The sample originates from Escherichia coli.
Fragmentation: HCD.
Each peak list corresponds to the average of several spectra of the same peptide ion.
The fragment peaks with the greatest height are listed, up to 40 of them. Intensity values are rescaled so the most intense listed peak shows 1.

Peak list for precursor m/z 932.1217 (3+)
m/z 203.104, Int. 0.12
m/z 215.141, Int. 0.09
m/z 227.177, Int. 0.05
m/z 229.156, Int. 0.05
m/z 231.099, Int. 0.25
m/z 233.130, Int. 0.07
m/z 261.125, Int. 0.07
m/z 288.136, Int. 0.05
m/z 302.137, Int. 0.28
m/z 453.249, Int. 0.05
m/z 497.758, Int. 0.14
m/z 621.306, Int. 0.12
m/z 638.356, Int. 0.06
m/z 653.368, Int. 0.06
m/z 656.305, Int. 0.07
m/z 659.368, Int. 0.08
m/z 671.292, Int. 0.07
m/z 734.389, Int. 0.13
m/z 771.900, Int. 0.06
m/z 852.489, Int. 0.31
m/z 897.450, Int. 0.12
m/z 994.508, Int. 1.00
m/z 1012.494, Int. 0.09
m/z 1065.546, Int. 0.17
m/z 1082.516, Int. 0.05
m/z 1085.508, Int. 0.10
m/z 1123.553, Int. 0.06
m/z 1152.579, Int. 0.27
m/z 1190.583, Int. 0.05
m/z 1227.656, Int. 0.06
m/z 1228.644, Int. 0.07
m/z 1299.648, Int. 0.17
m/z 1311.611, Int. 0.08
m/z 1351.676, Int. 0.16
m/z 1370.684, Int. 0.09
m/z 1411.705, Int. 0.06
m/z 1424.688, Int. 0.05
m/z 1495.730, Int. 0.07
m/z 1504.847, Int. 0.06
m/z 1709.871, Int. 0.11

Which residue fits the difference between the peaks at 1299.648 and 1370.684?
The spacing comes out at 71.036. That corresponds to alanine (A), residue mass 71.037.

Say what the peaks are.
y8	994.51
b3	302.14
y10	1152.58
b2	231.10
y9	1065.55
y11	1299.65
y8^2+	497.76
y6	734.39
a2	203.10
y5	621.31
y7	897.45
y15	1709.87
b10	1085.51
y12	1370.68
b12	1311.61
int. PY	261.13
int. PY-28	233.13
b12^2+	656.31
b14	1495.73
y21^2+	1190.58
b13	1424.69

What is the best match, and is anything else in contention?
TEAINANYHAPEIAFSAPYLSEMVR
Probability: 99%

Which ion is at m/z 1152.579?
m/z 1152.579 corresponds to y10, i.e. the last 10 residues (SAPYLSEMVR), charge 1+.

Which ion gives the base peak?
The peak at m/z 994.508 is y8: the last 8 residues (PYLSEMVR), charge 1+.